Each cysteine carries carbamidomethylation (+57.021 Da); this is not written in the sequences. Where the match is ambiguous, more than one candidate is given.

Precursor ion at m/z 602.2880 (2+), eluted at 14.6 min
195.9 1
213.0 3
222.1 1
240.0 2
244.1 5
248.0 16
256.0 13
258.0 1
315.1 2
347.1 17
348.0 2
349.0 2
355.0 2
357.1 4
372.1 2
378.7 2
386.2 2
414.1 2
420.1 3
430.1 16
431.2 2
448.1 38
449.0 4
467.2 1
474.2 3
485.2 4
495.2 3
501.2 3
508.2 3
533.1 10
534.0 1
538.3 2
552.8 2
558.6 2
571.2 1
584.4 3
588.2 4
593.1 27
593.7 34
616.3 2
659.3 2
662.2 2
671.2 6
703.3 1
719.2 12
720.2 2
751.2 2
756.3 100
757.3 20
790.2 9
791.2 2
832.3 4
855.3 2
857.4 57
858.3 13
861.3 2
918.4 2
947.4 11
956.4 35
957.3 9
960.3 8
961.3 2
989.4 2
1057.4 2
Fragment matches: 244.1 (y2) | 248.0 (b2) | 347.1 (b3) | 372.1 (y3) | 420.1 (a4) | 430.1 (b4-H2O) | 431.2 (b4-H2O isotope) | 448.1 (b4) | 449.0 (b4 isotope) | 501.2 (y4) | 593.1 (p-H2O^2+) | 616.3 (b6) | 756.3 (y7) | 757.3 (y7 isotope) | 832.3 (b8) | 857.4 (y8) | 858.3 (y8 isotope) | 956.4 (y9) | 957.3 (y9 isotope) | 960.3 (b9) | 961.3 (b9 isotope) | 1057.4 (b10)
Putative peptide: SCVTPASEQPK
ID confidence: 0.99
Formula: C49H82N14O19S; Theoretical neutral mass: 1202.5601 Da; Precursor mass error: +1.1 ppm; Intensity explained: 69%; Bond coverage: 8 of 10; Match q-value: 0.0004; Measured neutral mass: 1202.561 Da; Specificity: one end was not made by the enzyme; Residues whose order the peaks leave open: S1-C2, P5-A6

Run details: The sample: run type: standard; material: synthetic tryptic peptide pool. Instrument and fragmentation method: Orbitrap Fusion ETD, CID. Low-resolution MS/MS; allow 0.5 m/z on fragment masses. The sample consists of synthetic peptides.